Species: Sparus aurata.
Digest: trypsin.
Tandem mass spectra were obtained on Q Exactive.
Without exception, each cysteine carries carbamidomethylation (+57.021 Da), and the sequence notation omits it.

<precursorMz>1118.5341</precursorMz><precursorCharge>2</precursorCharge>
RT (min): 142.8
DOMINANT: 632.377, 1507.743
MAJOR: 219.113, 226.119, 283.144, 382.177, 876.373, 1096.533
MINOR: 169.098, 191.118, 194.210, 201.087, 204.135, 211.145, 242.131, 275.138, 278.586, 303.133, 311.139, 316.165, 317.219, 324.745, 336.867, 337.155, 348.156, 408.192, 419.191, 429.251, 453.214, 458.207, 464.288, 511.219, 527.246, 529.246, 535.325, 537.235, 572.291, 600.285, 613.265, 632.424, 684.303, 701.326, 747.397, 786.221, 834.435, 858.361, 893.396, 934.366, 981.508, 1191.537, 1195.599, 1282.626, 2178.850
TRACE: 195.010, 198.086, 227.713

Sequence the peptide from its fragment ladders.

Precursor m/z 1118.5341 at 2+ works out to 2235.054 Da neutral mass.

Take water plus a proton (19.018) as the start and read the y series from the C-terminus:
y2 204.135: +185.117 = a gap, perhaps G + K
y3 317.219: +113.084 = L/I
y4 464.288: +147.069 = F
y5 535.325: +71.037 = A
y6 632.377: +97.052 = P
y7 747.397: +115.020 = D
y8 834.435: +87.038 = S
y9 981.508: +147.073 = F
y10 1096.533: +115.025 = D
y11 1195.599: +99.066 = V
y12 1282.626: +87.027 = S
y14 1507.743: +225.117 = a gap, perhaps P + Q
Subtracting the last y ion from MH+: 728.32 = a gap of unknown composition

We read the b series from the N-terminus, starting from a proton (1.007):
b2 219.113: +218.106 = a gap, perhaps A + F
b3 382.177: +163.064 = Y
b4 529.246: +147.069 = F
b5 600.285: +71.039 = A

The complement of y 1507.743 lies 129.04 from b 600.285: E

Putting the steps together: <gap 218.106>YFAE<gap 225.117>SVDFSDPAFL<gap 185.117>. This is not a full sequence. Read L as L or I.

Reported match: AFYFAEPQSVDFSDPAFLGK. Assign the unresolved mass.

218.106 = AF (calculated 218.106)
225.117 = PQ (calculated 225.111)
185.117 = GK (calculated 185.116)
Peptide mass: 2235.052 Da (calculated).

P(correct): 99%
Identified fragments: 169.10 = PA internal, 191.12 = a2, 201.09 = AE internal, 204.14 = y2, 219.11 = b2, 226.12 = PQ internal, 283.14 = FY-CO internal, 311.14 = FY internal, 316.17 = PAF internal, 317.22 = y3, 348.16 = FAE internal, 382.18 = b3, 429.25 = PAFL internal, 458.21 = FYF internal, 464.29 = y4, 511.22 = YFAE internal, 527.25 = PQSVD internal, 529.25 = b4, 535.33 = y5, 572.29 = a5, 600.29 = b5, 632.38 = y6, 747.40 = y7, 834.44 = y8, 981.51 = y9, 1096.53 = y10, 1195.60 = y11, 1282.63 = y12, 1507.74 = y14